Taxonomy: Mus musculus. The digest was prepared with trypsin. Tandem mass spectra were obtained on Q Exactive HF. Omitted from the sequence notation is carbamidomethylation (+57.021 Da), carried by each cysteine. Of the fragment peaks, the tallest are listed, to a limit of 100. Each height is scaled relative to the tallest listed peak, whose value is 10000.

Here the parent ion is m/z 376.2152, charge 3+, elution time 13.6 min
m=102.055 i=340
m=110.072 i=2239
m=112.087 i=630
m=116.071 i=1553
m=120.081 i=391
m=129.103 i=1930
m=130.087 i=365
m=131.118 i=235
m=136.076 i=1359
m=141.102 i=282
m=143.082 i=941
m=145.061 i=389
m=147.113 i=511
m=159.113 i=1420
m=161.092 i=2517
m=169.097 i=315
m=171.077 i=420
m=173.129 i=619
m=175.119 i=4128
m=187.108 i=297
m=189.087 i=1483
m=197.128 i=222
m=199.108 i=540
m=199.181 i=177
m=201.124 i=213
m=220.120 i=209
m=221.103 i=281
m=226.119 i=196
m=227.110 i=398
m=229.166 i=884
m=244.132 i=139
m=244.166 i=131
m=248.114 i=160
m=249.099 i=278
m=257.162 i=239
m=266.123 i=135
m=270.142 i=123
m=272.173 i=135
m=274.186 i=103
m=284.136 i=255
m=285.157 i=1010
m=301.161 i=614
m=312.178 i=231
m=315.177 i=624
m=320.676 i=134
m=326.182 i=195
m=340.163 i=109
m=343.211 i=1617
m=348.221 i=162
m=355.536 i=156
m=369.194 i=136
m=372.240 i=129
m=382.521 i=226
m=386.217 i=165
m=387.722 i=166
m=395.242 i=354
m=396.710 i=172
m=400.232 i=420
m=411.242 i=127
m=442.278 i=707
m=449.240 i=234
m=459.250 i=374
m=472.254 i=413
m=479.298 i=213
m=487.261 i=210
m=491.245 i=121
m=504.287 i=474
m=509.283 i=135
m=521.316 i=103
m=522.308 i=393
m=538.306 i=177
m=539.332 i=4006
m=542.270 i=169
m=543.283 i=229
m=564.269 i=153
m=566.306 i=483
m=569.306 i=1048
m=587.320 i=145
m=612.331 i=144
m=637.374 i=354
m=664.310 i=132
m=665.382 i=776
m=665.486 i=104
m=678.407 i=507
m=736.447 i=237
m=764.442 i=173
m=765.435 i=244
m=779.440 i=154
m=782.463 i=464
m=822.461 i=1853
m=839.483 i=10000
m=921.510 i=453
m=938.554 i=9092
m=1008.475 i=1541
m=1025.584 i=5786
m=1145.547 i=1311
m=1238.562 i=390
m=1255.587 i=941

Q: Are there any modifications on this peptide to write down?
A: The answer is no.

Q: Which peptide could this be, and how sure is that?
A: {"TSVGSRPPAVR": "99%"}

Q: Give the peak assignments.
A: 175.12 y1 +R | 274.19 y2 +V | 442.28 y4 +PA | 539.33 y5 +P | 348.22 y6++ +R | 782.46 y7 +S | 839.48 y8 +G | 938.55 y9 +V | 1025.58 y10 +S | 189.09 b2 +TS | 257.16 y2-NH3 | 522.31 y5-NH3 | 678.41 y6-NH3 | 765.44 y7-NH3 | 822.46 y8-NH3 | 411.24 y8-H2O++ | 504.29 y10-H2O++ | 171.08 b2-H2O | 270.14 b3-H2O | 161.09 a2 | 141.10 internal-PA-CO | 145.06 internal-GS | 159.11 internal-SV-CO | 169.10 internal-PA | 187.11 internal-SV | 301.16 internal-GSR | 400.23 internal-VGSR | 112.09 immonium R-NH3

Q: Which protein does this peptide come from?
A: FSD1-like protein (Fsd1l, Q8BYN5), residues 329 to 339.

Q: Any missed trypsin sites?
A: No missed cleavages.

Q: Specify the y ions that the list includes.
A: y1, y2, y4, y5, y6, y7, y8, y9 and y10.